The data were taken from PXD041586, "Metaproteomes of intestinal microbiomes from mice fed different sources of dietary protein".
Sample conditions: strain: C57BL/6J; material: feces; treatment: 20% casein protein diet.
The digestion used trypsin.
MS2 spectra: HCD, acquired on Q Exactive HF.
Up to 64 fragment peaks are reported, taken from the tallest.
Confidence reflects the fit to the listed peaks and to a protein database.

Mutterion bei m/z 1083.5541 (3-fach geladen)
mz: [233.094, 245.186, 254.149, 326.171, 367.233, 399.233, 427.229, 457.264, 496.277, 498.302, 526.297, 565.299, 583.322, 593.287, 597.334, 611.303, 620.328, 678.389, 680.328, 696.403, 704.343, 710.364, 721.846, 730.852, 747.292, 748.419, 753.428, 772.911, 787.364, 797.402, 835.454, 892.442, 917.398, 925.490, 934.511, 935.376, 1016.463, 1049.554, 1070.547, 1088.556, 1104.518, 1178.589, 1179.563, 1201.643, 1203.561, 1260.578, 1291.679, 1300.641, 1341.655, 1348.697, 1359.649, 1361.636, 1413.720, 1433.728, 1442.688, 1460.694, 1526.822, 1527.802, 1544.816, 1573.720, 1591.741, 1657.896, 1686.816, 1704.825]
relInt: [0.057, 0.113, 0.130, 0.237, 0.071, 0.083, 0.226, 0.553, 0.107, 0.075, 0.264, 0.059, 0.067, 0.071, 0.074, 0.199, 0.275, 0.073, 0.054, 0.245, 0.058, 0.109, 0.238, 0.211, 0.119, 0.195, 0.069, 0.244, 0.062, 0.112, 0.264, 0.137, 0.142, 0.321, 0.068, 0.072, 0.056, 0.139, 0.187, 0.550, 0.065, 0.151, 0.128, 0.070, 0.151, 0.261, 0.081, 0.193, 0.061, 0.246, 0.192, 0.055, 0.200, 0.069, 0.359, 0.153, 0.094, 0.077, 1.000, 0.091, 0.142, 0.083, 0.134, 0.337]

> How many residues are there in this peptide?
Number of residues: 33.

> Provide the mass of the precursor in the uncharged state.
Mass (neutral) 3247.640 Da, computed as (m/z − 1.00728) × 3.

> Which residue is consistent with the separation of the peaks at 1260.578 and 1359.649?
With a residue mass of 99.068, valine (V) matches the gap of 99.071.

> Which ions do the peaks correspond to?
233.094 int TM; 245.186 y2; 254.149 int PVG; 326.171 int PDL; 367.233 int LPVG; 399.233 a6; 427.229 b6; 457.264 y4; 496.277 int PVGLE; 498.302 a7; 526.297 b7; 583.322 b8; 611.303 int PVGLED; 620.328 y5; 678.389 b9-H2O; 696.403 b9; 748.419 y6; 753.428 b10; 772.911 y14++; 835.454 y7; 1049.554 y9; 1178.589 y10; 1203.561 b14; 1260.578 b15; 1291.679 y11; 1341.655 b16-H2O; 1348.697 y12; 1359.649 b16; 1442.688 b17-H2O; 1460.694 b17; 1526.822 y14-H2O; 1527.802 y14-NH3; 1544.816 y14; 1573.720 b18-H2O; 1591.741 b18; 1657.896 y15; 1686.816 b19-H2O; 1704.825 b19

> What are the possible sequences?
VAGAGAVGLGGDYDGVTMLPVGLEDVSKYPDLI (almost certain)

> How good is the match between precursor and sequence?
The calculated m/z comes out at 1083.5514, for an error of +2.5 ppm.